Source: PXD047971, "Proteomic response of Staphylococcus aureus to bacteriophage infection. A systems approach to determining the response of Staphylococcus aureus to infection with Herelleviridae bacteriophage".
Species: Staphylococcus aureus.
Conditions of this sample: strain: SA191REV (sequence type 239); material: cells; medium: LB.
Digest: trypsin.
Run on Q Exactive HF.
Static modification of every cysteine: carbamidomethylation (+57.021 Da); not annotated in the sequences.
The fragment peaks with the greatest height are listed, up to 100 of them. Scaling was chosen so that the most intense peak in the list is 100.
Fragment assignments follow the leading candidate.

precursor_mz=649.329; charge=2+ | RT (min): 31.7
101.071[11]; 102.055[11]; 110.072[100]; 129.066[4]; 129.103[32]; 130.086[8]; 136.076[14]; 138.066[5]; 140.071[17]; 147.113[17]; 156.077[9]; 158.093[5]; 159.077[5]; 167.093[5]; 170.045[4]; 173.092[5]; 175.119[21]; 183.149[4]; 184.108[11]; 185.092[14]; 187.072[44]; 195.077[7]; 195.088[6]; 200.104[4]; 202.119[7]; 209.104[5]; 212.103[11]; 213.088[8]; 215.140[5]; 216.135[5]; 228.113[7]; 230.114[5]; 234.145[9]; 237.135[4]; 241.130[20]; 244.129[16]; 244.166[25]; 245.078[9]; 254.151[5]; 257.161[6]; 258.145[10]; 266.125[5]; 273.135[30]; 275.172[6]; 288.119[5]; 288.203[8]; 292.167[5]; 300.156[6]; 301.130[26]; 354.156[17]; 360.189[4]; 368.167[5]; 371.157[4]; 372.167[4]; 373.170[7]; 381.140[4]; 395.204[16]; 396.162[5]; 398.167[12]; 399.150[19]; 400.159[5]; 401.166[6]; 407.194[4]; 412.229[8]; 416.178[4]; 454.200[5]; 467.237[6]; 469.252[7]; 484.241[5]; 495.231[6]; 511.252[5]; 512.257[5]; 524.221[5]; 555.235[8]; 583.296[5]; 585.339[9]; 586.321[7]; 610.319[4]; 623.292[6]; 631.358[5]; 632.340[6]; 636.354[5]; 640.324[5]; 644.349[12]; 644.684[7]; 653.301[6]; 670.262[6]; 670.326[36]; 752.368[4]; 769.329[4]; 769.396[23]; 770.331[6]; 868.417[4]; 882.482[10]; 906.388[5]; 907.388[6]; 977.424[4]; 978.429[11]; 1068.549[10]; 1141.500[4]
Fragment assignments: 101.071 is a1; 102.055 is immonium E; 110.072 is immonium H; 129.103 is y1-H2O; 130.086 is y1-NH3; 147.113 is y1; 202.119 is a2; 212.103 is b2-H2O; 213.088 is b2-NH3; 230.114 is b2; 257.161 is y2-H2O; 258.145 is y2-NH3; 275.172 is y2; 288.119 is internal-TGE; 300.156 is internal-GEI; 395.204 is y3-NH3; 396.162 is internal-SNGH; 398.167 is b4-H2O; 399.150 is b4-NH3; 412.229 is y3; 416.178 is b4; 469.252 is y4; 511.252 is b5-H2O; 583.296 is y5; 610.319 is b6-H2O; 640.324 is p-H2O++; 653.301 is y6-NH3; 670.326 is y6; 752.368 is y7-NH3; 769.396 is y7; 868.417 is b9-H2O; 882.482 is y8; 1068.549 is y10
Possible sequences:
  QTGEIVSNGHQK 99%
Modifications: none
Chemical formula: C53H88N18O20
Monoisotopic mass: 1296.6422 Da
Explained intensity: 43%
Bond coverage: 9 of 11
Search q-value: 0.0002
Order not fixed by the main ion series: Q1-T2, G3-E4